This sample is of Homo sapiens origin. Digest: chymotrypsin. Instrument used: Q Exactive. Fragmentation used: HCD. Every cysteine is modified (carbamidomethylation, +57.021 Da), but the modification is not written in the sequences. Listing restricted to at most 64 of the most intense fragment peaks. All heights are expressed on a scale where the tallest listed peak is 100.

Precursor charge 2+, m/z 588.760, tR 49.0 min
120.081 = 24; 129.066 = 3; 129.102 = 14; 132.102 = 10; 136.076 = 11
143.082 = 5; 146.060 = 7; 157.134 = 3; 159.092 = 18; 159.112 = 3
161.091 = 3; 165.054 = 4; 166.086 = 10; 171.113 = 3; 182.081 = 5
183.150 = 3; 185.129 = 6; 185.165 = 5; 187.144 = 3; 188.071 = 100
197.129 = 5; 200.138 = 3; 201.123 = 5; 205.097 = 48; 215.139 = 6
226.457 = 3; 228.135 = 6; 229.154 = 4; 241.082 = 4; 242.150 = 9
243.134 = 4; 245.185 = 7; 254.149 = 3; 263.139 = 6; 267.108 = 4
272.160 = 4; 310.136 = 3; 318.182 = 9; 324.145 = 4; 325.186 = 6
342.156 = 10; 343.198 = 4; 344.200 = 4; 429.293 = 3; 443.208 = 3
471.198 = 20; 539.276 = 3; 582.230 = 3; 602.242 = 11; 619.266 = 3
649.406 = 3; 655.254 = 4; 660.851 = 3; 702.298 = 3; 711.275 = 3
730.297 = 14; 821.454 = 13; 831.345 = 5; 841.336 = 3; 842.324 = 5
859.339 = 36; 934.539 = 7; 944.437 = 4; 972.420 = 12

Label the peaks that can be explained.
318.182: y2
205.097: b2
342.156: b3
471.198: b4
602.242: b5
730.297: b6
859.339: b7
972.420: b8
324.145: b3-H2O
841.336: b7-H2O
702.298: a6
831.345: a7
120.081: Imm-F
159.092: Imm-W

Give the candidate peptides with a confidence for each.
GFHEMQELW
Probability correct: 99%

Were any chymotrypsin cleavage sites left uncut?
missed=2; after F2 and L8.

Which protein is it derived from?
DnaJ homolog subfamily C member 13 (DNAJC13, O75165), residues 990 to 998.

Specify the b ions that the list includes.
b2, b3, b4, b5, b6, b7 and b8.